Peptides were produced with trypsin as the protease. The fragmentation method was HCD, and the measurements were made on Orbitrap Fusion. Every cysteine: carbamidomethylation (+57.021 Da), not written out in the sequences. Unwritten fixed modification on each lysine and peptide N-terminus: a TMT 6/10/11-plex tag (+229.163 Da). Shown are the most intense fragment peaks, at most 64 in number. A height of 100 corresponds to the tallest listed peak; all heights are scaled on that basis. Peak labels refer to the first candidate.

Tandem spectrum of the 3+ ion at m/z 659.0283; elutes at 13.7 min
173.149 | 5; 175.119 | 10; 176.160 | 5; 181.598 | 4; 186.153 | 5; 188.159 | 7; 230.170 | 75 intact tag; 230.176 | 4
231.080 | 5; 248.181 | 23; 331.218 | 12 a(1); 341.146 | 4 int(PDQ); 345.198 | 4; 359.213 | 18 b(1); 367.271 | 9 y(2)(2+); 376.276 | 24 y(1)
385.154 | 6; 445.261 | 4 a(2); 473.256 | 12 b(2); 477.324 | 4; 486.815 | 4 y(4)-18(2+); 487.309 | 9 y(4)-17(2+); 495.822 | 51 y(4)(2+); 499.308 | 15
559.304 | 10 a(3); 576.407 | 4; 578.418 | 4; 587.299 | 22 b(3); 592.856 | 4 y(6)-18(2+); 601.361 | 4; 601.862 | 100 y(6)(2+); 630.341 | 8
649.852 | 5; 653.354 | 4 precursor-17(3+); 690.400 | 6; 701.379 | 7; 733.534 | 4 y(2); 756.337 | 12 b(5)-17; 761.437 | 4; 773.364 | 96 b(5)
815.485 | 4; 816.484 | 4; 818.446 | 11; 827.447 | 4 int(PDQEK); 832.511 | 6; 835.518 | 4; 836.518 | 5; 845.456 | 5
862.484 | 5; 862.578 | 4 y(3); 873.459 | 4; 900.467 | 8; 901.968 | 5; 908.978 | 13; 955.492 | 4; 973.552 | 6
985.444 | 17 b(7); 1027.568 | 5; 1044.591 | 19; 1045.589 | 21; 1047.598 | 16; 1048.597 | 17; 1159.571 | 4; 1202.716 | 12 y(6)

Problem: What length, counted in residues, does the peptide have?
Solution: 11 residues.

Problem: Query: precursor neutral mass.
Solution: 1974.063 Da. Working: subtract the proton mass 1.00728 from the m/z, then multiply by 3.

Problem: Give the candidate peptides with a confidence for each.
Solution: ENNADPDQEKK - 0.99

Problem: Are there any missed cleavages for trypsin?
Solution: It contains 1, located after K10.

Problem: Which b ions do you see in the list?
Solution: b1, b2, b3, b5 and b7.